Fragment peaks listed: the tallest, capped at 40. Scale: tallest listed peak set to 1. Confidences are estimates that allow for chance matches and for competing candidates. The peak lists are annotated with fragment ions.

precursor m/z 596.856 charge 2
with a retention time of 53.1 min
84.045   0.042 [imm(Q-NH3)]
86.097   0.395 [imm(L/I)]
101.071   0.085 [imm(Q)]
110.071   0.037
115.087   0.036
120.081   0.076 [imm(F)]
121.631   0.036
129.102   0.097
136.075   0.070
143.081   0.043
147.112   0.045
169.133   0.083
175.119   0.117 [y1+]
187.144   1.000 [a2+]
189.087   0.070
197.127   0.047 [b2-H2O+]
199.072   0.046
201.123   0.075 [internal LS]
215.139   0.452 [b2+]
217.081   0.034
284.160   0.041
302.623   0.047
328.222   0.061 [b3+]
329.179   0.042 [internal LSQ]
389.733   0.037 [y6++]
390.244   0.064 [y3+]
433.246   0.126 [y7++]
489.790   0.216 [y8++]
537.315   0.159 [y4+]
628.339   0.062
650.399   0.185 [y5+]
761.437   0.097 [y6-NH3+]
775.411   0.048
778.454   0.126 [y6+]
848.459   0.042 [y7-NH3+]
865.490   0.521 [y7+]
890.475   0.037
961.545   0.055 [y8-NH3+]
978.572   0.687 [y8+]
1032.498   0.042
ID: TILSQIFSKR (prob. 0.99)
Formula: C54H93N15O15
Bonds covered: 7 of 9
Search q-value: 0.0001
Precursor neutral mass: 1191.697 Da
Residues the ladder does not order: T1-I2, S8-K9

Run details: Sample species: Aspergillus brasiliensis CBS 101740. Sample details: strain: CBS 101740; material: conidia; treatment: untreated control; dose: 0 J/cm2. For digestion, trypsin was used. Spectra from Q Exactive HF.